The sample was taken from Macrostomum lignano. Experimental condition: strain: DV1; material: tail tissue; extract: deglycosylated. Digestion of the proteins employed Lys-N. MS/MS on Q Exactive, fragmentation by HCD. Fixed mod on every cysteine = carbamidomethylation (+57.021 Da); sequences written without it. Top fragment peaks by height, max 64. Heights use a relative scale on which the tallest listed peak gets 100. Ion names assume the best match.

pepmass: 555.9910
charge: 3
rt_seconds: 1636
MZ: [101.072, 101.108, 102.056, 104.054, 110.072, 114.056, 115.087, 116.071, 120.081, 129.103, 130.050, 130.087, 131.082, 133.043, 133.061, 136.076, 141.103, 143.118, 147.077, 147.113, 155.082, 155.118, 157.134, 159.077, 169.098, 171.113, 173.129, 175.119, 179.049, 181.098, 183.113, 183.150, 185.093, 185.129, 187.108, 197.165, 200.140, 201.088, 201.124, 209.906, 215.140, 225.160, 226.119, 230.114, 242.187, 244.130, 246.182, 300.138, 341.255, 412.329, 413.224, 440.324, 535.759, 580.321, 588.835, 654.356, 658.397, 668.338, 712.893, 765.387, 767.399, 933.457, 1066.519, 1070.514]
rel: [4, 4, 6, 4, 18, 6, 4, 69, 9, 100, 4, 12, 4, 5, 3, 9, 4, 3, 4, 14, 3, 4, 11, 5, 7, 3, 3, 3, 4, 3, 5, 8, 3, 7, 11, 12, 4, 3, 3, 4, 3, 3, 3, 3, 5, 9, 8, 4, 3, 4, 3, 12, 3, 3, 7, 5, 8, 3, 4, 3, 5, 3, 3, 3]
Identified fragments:
y1 147.113
y2 246.182
y6 658.397
y8 933.457
y9 1070.514
y9^2 535.759
y12^2 712.893
b2 242.187
b10^2 588.835
b11^2 654.356
y1-H2O 129.103
y1-NH3 130.087
y3-H2O 341.255
b2-NH3 225.160
b10-NH3^2 580.321
a1 101.108
int(PAM) 300.138
int(PAMI) 413.224
immonium M 104.054
immonium H 110.072
immonium C(cam) 133.043
Suggested sequence: KIIKIHCDPAMIVK (99%)
Molecular formula: C75H132N20O18S2
Precursor error: +2.5 ppm
Bonds covered: 8 of 13